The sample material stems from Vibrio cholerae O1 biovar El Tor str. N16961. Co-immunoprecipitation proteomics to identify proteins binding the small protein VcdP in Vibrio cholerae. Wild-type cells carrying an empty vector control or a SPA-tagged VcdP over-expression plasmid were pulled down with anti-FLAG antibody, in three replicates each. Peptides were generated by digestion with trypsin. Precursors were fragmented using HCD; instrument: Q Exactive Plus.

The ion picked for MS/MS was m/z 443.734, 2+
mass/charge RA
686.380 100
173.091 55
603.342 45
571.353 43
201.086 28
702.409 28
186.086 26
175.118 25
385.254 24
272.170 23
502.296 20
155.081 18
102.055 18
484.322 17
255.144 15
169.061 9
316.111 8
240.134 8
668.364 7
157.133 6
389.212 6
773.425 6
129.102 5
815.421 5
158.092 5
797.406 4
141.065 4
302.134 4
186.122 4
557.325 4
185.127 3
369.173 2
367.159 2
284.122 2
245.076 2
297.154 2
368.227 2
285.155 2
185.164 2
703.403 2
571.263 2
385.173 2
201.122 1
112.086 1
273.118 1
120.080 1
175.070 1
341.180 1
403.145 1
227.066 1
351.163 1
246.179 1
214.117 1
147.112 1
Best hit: AEDSVLPR, 99%
PTMs: none
Elemental formula: C37H63N11O14
Protein: Signal peptidase I (VC_2462, Q9KPB1)
Organism: Vibrio cholerae
Residues whose order the peaks leave open: none
Fragment ions:
Imm-E	102.055
Imm-R-NH3	112.086
y1-NH3	158.092
a2	173.091
y1	175.118
b2	201.086
internal ED-H2O	227.066
internal ED	245.076
y2-NH3	255.144
y2	272.170
internal DSV-H2O	284.122
internal DSV	302.134
b3	316.111
y3-NH3	368.227
y3	385.254
b4	403.145
y4	484.322
y5	571.353
y6-H2O	668.364
y6	686.380
y7-H2O	797.406
y7	815.421